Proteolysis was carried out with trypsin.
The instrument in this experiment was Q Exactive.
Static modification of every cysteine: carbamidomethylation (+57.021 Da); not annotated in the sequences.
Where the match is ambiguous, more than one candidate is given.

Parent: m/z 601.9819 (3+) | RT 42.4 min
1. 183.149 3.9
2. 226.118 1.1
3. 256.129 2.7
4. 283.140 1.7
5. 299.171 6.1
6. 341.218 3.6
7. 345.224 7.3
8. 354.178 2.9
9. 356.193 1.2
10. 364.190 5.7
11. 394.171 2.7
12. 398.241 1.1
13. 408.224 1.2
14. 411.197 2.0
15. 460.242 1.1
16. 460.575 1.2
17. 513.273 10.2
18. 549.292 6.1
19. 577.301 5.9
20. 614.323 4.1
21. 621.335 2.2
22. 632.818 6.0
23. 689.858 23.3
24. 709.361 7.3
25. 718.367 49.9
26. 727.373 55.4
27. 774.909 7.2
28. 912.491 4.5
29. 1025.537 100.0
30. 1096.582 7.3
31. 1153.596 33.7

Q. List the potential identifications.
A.
* TGPIGPQGAP(ox)GKP(ox)GPDGLR, 90%

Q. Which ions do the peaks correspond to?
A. 226.118 = internal-PQ; 256.129 = b3+; 283.140 = internal-GPQ; 299.171 = internal-P(ox)GK; 345.224 = y3+; 354.178 = internal-PQGA; 356.193 = internal-GKP(ox)G; 364.190 = y7++; 408.224 = b5-H2O+; 513.273 = y10++; 549.292 = y17+++; 577.301 = y12++; 614.323 = y6+; 632.818 = y13-NH3++; 689.858 = y14++; 709.361 = y7-H2O+; 718.367 = y15++; 727.373 = y7+; 774.909 = y16++; 912.491 = y9+; 1025.537 = y10+; 1096.582 = y11+; 1153.596 = y12+